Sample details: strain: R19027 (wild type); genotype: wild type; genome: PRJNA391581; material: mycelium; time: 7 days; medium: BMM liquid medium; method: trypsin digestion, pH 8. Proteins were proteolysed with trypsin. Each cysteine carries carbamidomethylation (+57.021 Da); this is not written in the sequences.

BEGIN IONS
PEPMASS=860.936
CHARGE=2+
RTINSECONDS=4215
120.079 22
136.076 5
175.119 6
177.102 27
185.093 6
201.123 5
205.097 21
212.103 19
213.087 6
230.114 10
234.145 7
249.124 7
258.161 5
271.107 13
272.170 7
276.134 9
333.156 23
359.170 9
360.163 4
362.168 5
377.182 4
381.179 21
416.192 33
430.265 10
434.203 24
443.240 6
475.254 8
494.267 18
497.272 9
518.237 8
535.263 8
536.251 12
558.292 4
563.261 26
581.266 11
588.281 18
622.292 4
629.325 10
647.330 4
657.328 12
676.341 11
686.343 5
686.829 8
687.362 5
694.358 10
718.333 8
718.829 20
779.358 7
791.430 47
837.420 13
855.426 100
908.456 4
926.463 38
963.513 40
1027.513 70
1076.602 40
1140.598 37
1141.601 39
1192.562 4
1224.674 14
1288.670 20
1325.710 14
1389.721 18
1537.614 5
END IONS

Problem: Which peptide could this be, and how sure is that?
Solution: GFQTFITAPTYLM(+15.99)SK
Chance of being right: 99%

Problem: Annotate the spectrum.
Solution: 855.426 [y7+] | 1027.513 [y9+] | 791.430 [y7-CH4SO+] | 963.513 [y9-CH4SO+] | 1076.602 [y10-CH4SO+] | 1141.601 [y10+ iso1] | 926.463 [y8+] | 1140.598 [y10+] | 416.192 [b4-H2O+] | 177.102 [a2+] | 563.261 [b5-H2O+] | 434.203 [b4+] | 333.156 [b3+] | 120.079 [Imm-F] | 381.179 [y3+] | 205.097 [b2+] | 212.103 [internal QT-H2O] | 494.267 [y4+] | 837.420 [y7-H2O+] | 657.328 [y5+] | 676.341 [b6-H2O+] | 581.266 [b5+] | 230.114 [internal QT] | 694.358 [b6+] | 430.265 [y4-CH4SO+] | 276.134 [internal FQ] | 359.170 [internal FQT-H2O] | 475.254 [internal PTYL] | 234.145 [y2+] | 249.124 [internal TF] | 362.168 [internal PTY] | 686.343 [y12-NH3++] | 136.076 [Imm-Y] | 622.292 [internal PTYLM(+15.99)] | 377.182 [internal FQT] | 908.456 [y8-H2O+]

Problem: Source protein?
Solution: Enoyl reductase (ER) domain-containing protein (SMACR_00250, A0A8S9A423), residues 119 to 133.

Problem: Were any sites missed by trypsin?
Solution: No.